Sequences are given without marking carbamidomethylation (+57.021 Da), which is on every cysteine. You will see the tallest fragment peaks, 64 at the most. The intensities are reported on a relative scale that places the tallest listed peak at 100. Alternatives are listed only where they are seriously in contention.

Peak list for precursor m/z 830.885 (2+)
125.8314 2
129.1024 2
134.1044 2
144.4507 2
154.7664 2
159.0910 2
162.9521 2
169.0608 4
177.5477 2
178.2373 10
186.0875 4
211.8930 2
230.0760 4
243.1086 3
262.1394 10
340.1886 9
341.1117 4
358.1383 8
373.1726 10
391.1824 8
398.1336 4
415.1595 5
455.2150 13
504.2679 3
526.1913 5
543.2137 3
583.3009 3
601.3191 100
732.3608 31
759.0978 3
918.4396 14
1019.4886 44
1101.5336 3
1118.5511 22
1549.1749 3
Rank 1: GQDNQVTWMPLEDK (99%)
Modified residues: none
Elemental formula: C71H109N19O25S
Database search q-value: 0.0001
From protein: Nucleoporin Nup43 (LOC113496447, A0A7E5VT44)
Residues: 290-303
Neutral mass: 1659.755 Da
Order taken from the database: G1-Q2, D3-N4, D13-K14
Marked peaks:
262.1394,y2
391.1824,y3
504.2679,y4
601.3191,y5
732.3608,y6
918.4396,y7
1019.4886,y8
1118.5511,y9
186.0875,b2
415.1595,b4
543.2137,b5
129.1024,y1-18
373.1726,y3-18
1101.5336,y9-17
169.0608,b2-17
398.1336,b4-17
526.1913,b5-17
230.0760,internal-DN
243.1086,internal-NQ
340.1886,internal-PLE
358.1383,internal-QDN
455.2150,internal-PLED
159.0910,immonium W

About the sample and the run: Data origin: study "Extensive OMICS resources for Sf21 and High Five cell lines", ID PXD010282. Species listed for the study: Spodoptera frugiperda and Trichoplusia ni. Conditions of this sample: strain: High Five; material: cells; extract: tryptic peptides, high pH reversed-phase prefractionated; method: MaxQuant Andromeda peak list, HCD FTMS. Digested with trypsin. Fragment peaks have been charge-reduced to 1+ wherever their charge could be determined.